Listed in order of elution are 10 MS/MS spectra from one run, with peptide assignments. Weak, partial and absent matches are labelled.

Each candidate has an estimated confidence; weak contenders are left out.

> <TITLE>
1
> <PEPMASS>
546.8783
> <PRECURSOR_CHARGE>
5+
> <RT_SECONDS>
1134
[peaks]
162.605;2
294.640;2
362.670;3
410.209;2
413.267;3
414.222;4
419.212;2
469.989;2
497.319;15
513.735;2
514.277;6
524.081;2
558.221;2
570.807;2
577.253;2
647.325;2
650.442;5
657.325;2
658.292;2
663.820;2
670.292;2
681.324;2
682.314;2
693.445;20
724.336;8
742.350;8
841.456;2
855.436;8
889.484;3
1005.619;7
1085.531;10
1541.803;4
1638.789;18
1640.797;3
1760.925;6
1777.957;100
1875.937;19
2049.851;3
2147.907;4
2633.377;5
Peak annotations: 1777.957 y16-H3PO4, 693.445 y6, 1875.937 y16, 497.319 y4, 742.350 b8, 724.336 b8-H2O, 855.436 b9, 1005.619 y9, 889.484 y16-H3PO4++, 362.670 b8-H2O++, 410.209 b4, 419.212 b9-H2O++
Putative peptide: KSGHGSSTLPESFDS[+79.9663]KPSKPVPKPR
Estimated probability: 55%
Competing matches: KSGHGSSTLPES[+79.9663]FDSKPSKPVPKPR, 35%

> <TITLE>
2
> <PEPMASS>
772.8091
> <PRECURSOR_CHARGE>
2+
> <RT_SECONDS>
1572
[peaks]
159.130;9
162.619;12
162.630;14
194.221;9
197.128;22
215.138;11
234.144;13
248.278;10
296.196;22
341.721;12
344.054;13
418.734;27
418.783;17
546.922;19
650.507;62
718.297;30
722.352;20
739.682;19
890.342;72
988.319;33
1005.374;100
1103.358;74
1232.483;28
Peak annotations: 1005.374 y11-H3PO4, 1103.358 y11, 890.342 y10-H3PO4, 988.319 y10, 718.297 y8-H3PO4, 1232.483 y13-H3PO4, 197.128 b2-H2O, 296.196 b3-H2O, 234.144 y2, 215.138 b2
Putative peptide: LTVQDGDGDS[+79.9663]GGESK
Estimated probability: 80%
Competing matches: LTVQDGDGDSGGES[+79.9663]K, 10%

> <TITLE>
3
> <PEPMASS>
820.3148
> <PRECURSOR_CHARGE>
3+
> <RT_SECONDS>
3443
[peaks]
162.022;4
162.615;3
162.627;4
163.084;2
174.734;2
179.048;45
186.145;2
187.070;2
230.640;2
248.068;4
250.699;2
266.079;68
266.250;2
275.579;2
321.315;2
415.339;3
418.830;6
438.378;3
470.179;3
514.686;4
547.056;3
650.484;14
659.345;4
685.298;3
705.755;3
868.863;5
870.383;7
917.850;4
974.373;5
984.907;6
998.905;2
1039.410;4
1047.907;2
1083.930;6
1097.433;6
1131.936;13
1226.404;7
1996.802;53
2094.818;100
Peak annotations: 2094.818 b19, 266.079 y2, 1996.802 b19-H3PO4, 179.048 y1, 1131.936 b21-H2O++, 1097.433 b20++, 868.863 b17-H3PO4++, 974.373 b18-H2O++, 248.068 y2-H2O, 917.850 b17++, 514.686 b10-H3PO4++, 705.755 b13++, 470.179 b4, 1047.907 b19++, 187.070 EG internal, 998.905 b19-H3PO4++
Putative peptide: AC[+57.0215]THS[+79.9663]DSTEGVGQVSHTMEVSC[+57.0215]
Estimated probability: 35%
Competing matches: AC[+57.0215]THSDS[+79.9663]TEGVGQVSHTMEVSC[+57.0215], 30%; AC[+57.0215]THSDST[+79.9663]EGVGQVSHTMEVSC[+57.0215], 15%

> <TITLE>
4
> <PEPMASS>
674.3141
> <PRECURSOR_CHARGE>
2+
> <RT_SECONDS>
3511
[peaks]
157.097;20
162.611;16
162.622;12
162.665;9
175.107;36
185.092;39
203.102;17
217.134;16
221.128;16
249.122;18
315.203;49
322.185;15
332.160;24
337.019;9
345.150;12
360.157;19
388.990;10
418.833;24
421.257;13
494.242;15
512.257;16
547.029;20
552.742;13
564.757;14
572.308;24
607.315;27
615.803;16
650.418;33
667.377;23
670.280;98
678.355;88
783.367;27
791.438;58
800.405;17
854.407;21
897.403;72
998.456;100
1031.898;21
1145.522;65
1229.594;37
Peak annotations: 998.456 y9, 670.280 y6, 678.355 b6, 897.403 y8, 1145.522 y10, 315.203 y3, 185.092 b2-H2O, 175.107 a2, 783.367 y7, 332.160 b3-H2O, 572.308 y6-H3PO4, 249.122 TF internal, 203.102 b2, 221.128 TF-CO internal, 564.757 y10-NH3++
Putative peptide: TTFTNLSTS[+79.9663]PAK
Estimated probability: 85%
Competing matches: TTFTNLST[+79.9663]SPAK, 10%; TTFTNLS[+79.9663]TSPAK, 5%
Theoretical neutral mass: 1346.6119 Da
Explained intensity: 58%
Probable co-eluting peptide: IAHVEQIPFDASSLHNNK, 3+, precursor 674.01. Ions: 322.185 b3, 421.257 b4, 512.257 y4, 791.438 b7, 1229.594 y11

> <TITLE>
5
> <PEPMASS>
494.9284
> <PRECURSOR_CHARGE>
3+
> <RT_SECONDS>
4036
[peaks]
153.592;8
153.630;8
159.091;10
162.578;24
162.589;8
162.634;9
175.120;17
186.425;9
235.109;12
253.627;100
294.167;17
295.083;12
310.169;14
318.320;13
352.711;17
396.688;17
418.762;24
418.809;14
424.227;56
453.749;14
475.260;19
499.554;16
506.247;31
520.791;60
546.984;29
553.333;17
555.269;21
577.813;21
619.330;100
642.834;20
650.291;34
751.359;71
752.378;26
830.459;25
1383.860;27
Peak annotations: 253.627 b4++, 619.330 b5, 751.359 y6, 424.227 b7++, 506.247 b4, 555.269 b9++, 294.167 b2, 310.169 b5++
Putative peptide: HRPDLIDFDNLK
Estimated probability: 99%
Theoretical neutral mass: 1481.7627 Da
Explained intensity: 44%
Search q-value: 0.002

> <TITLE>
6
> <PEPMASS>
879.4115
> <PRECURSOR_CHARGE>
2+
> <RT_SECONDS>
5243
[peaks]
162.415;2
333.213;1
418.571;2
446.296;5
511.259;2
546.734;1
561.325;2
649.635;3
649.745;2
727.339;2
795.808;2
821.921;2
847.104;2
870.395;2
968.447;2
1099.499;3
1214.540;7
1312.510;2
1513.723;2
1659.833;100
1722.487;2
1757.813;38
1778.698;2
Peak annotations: 1757.813 p, 1214.540 b11-H3PO4, 446.296 y4, 1099.499 b10-H3PO4, 1513.723 b14-H3PO4, 727.339 b7-H3PO4, 511.259 b5-H3PO4, 1312.510 b11, 870.395 p-H2O++, 561.325 y5, 333.213 y3
Putative peptide: RVS[+79.9663]ADTDC[+57.0215]VLDLSVK
Estimated probability: 75%
Competing matches: RVSADT[+79.9663]DC[+57.0215]VLDLSVK, 15%

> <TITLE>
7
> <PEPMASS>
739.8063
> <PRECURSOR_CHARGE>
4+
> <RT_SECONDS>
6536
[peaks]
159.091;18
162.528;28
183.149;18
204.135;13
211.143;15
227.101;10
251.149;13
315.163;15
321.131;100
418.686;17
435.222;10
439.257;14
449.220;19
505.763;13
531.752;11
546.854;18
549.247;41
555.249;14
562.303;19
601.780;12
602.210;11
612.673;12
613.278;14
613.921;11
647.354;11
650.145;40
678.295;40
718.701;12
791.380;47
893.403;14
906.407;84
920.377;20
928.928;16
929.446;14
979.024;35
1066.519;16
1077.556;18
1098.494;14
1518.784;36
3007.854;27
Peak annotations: 906.407 y8, 791.380 y7, 549.247 y5, 678.295 y6, 920.377 b15-H3PO4++, 159.091 imm W, 315.163 y3-H2O, 613.278 b10++, 893.403 b8-NH3, 204.135 y2, 251.149 b2
Putative peptide: LHKTEDGEWEWS[+79.9663]DDELDLESEEGK
Estimated probability: 90%
Theoretical neutral mass: 2955.1971 Da
Explained intensity: 35%
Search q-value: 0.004

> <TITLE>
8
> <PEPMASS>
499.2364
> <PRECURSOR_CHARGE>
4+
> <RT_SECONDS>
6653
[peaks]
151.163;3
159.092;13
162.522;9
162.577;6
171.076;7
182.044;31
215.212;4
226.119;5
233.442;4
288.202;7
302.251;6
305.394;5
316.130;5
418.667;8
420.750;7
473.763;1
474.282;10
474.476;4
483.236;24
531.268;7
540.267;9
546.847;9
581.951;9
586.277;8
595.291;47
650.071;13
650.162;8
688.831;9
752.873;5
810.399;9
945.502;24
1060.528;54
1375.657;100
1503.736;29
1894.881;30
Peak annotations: 1375.657 y9, 1060.528 y7, 595.291 y8++, 1503.736 y10, 945.502 y6, 483.236 p-CH4SO++++, 159.092 imm W, 474.282 y3, 540.267 y11+++, 586.277 y8-H2O++, 288.202 y2, 316.130 WE internal
Putative peptide: DM[+15.9949]IDKWEDRWEWLR
Estimated probability: 98%
Theoretical neutral mass: 1992.9152 Da
Explained intensity: 62%
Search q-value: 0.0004

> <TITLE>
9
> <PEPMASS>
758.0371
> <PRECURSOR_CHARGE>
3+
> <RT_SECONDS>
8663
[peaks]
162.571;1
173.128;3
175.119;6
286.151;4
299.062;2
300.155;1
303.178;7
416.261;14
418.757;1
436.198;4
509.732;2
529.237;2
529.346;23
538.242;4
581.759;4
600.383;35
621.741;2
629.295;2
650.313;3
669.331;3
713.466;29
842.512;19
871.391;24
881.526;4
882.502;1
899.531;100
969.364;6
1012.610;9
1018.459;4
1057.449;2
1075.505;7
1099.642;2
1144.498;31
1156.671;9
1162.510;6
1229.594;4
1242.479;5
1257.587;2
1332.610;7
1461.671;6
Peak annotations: 899.531 y8, 600.383 y5, 713.466 y6, 871.391 b9-H3PO4, 529.346 y4, 842.512 y7, 416.261 y3, 1012.610 y9, 1156.671 y11, 303.178 y2, 1332.610 b14-H3PO4, 1461.671 b15-H3PO4, 1162.510 b12-H3PO4, 969.364 b9, 175.119 y1, 1242.479 b12-H2O, 881.526 y8-H2O, 1018.459 b10-H3PO4, 538.242 b11-H3PO4++, 581.759 b12-H3PO4++, 436.198 b9-H3PO4++, 286.151 y2-NH3, 669.331 b7-H3PO4, 621.741 b12-H2O++, 1099.642 y10, 509.732 b10-H3PO4++, 300.155 LGE internal, 882.502 y8-NH3
Putative peptide: S[+79.9663]LSRDGASDFGSLGELALLQR
Estimated probability: 55%
Competing matches: SLS[+79.9663]RDGASDFGSLGELALLQR, 35%; SLSRDGAS[+79.9663]DFGSLGELALLQR, 10%

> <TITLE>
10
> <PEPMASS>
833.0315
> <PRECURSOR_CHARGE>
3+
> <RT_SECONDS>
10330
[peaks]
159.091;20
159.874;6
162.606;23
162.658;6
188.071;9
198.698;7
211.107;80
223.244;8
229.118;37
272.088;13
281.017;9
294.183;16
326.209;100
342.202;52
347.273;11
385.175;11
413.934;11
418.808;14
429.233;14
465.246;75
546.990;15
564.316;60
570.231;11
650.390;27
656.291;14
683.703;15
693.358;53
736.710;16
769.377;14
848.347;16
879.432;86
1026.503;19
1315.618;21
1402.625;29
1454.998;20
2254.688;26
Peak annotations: 879.432 y7, 211.107 b2-H2O, 465.246 y4, 564.316 y5, 693.358 y6, 342.202 b3, 229.118 b2, 1402.625 y12, 159.091 imm W, 1026.503 y8, 294.183 y2, 429.233 b4
Putative peptide: [+42.0106]-SVLSDS[+79.9663]LGDVSSDSFWEVGNFK
Estimated probability: 80%
Competing matches: [+42.0106]-SVLSDSLGDVSS[+79.9663]DSFWEVGNFK, 5%; [+42.0106]-SVLSDSLGDVS[+79.9663]SDSFWEVGNFK, 5%

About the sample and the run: organism=Carassius carassius. Recorded for this sample: material: brain; extract: phosphopeptides (TiO2 enrichment). Cleaved with trypsin. Instrument used: Q Exactive.